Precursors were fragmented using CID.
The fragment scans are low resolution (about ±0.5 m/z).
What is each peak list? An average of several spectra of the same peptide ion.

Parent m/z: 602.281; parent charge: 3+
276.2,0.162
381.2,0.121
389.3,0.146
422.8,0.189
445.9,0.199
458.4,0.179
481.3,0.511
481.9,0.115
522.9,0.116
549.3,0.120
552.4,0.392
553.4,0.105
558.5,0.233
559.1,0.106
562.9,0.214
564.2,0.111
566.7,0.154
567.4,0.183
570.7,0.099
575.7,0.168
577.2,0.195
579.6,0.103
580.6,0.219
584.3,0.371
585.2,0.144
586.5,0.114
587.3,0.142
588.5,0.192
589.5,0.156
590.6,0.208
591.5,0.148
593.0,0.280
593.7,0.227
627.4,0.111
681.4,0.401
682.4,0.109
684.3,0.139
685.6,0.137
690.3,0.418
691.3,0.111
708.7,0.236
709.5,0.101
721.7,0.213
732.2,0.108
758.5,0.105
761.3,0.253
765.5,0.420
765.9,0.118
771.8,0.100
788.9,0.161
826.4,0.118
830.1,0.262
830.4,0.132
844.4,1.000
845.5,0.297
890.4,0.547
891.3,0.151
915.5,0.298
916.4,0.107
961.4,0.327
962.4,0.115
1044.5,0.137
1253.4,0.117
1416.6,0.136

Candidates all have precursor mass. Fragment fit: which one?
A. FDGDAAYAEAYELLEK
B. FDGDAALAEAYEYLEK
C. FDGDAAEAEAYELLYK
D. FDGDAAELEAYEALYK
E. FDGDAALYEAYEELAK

Candidate B. Ion matches (b and y): 6 for A, 20 for B, 4 for C, 4 for D and 6 for E.

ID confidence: secure
Fragment matches:
* 276.2 = y2
* 389.3 = y3
* 552.4 = y4
* 681.4 = y5
* 844.4 = y6
* 422.8 = y6^2
* 915.5 = y7
* 458.4 = y7^2
* 1044.5 = y8
* 522.9 = y8^2
* 558.5 = y9^2
* 771.8 = y14^2
* 577.2 = b6
* 690.3 = b7
* 761.3 = b8
* 381.2 = b8^2
* 890.4 = b9
* 445.9 = b9^2
* 961.4 = b10
* 481.3 = b10^2
* 562.9 = b11^2
* 1253.4 = b12
* 627.4 = b12^2
* 1416.6 = b13
* 708.7 = b13^2
* 765.5 = b14^2
* 830.1 = b15^2
* 826.4 = y6-H2O
* 549.3 = y9-H2O^2 or a6
* 553.4 = y4 iso1
* 682.4 = y5 iso1
* 691.3 = b7 iso1
* 845.5 = y6 iso1
* 891.3 = b9 iso1
* 916.4 = y7 iso1
* 962.4 = b10 iso1